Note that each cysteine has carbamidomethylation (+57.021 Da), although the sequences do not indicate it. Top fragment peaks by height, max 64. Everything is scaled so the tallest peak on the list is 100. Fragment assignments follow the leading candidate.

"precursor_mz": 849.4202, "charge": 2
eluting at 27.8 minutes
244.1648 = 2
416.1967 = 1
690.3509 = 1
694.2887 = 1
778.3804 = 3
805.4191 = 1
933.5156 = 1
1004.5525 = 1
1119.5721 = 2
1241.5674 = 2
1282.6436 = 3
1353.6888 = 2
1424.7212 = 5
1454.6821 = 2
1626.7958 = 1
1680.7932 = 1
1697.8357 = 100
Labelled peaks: y2 +PK (244.1648); y8 (805.4191); y9 +K (933.5156); y10 +A (1004.5525); y11 +D (1119.5721); y12 +Y (1282.6436); y13 +A (1353.6888); y14 +A (1424.7212); y15^2+ +M (778.3804); y16 +A (1626.7958); b5 (416.1967); b7 +YD (694.2887); b12 (1241.5674); b15 +AAA (1454.6821); precursor (1697.8357)
Candidate peptides:
  AAMAAYDAKNYAAAAPK, 99%
Chemical formula: C75H116N20O23S | Monoisotopic mass: 1696.8243 Da | Share of listed intensity explained: 98% | Cleavages seen: 11 of 16

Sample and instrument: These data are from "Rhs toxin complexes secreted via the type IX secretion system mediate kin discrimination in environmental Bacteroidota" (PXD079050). Organism(s): Chryseobacterium nematophagum. Experimental condition: material: culture supernatant (secreted proteins); genotype: wild type; time: overnight culture; extract: TCA precipitation. Proteins were digested with trypsin. Instrument = timsTOF HT.